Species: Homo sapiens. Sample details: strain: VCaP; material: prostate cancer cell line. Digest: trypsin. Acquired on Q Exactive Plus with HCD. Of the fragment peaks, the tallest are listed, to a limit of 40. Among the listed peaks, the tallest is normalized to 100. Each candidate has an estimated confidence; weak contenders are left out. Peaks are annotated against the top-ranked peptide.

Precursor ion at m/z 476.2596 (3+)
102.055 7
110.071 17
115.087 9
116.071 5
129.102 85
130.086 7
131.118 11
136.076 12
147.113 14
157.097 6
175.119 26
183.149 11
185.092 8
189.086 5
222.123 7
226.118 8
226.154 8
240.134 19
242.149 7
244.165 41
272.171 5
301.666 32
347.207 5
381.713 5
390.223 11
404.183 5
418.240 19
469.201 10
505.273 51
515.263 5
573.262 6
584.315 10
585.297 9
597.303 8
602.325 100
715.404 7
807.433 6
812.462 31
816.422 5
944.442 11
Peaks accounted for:
y1	175.119
y3	347.207
y4	418.240
y5	505.273
y6	602.325
y6(2+)	301.666
y7	715.404
y8	812.462
y6-H2O	584.315
y6-NH3	585.297
b2-H2O	240.134
b4-H2O	469.201
b5-H2O	597.303
b7-H2O	807.433
a1	102.055
int PS-CO	157.097
int PS	185.092
int KP	226.154
Sequences that fit:
1. EKNDKPLPSATAR, very strong
Modifications: none | Error: -0.4 ppm | Bonds covered: 7 of 12 | Source protein: Eukaryotic translation initiation factor 4 gamma 3 (EIF4G3, O43432) | Position in protein: 1135-1147 | Organism: Homo sapiens | Order not shown by the fragments: E1-K5, T11-A12